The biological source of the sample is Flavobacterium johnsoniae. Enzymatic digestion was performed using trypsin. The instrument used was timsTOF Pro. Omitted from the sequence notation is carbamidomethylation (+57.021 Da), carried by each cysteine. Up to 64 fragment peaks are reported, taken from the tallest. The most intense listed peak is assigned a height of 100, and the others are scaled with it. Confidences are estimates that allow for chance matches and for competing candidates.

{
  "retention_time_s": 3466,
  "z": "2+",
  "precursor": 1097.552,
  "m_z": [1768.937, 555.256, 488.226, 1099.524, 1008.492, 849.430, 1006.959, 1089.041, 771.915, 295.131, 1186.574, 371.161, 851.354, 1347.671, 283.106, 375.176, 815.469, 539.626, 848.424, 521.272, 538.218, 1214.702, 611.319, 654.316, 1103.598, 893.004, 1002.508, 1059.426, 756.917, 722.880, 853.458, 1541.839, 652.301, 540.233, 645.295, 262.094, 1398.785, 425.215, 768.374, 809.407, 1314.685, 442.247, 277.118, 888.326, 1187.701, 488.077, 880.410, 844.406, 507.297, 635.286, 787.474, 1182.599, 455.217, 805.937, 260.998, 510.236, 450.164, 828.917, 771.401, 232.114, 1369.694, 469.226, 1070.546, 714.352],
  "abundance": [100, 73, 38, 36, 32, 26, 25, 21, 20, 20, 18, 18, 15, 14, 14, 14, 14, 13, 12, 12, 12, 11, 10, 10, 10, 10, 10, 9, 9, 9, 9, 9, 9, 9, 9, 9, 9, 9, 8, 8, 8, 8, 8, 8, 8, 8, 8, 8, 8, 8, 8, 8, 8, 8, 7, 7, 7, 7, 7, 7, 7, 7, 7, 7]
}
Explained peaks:
* 277.12 = y(2)-H2O
* 295.13 = y(2)
* 371.16 = b(5)
* 538.22 = b(7)-NH3
* 555.26 = b(7)
* 635.29 = b(8)-NH3
* 652.30 = b(8)
* 848.42 = b(10)
* 880.41 = y(8)
* 1002.51 = b(12)
* 1008.49 = y(10)
* 1089.04 = parent-NH3++
* 1314.69 = b(16)
* 1768.94 = b(21)
Suggested sequence: GGAANPSPPVGPALGAAGVNIMEF (90%)
Modifications: none; Calculated mass: 2193.0888 Da; Matched intensity: 37%; Bond coverage: 9 of 23; Protein: Large ribosomal subunit protein uL11 (rplK, A5FIK2); Taxon: Flavobacterium johnsoniae; Precursor neutral mass: 2193.089 Da; Order not fixed by the main ion series: G1-N5, P6-S7, P9-V10, G11-P12, A13-L14, G15-A16, A17-I21, E23-F24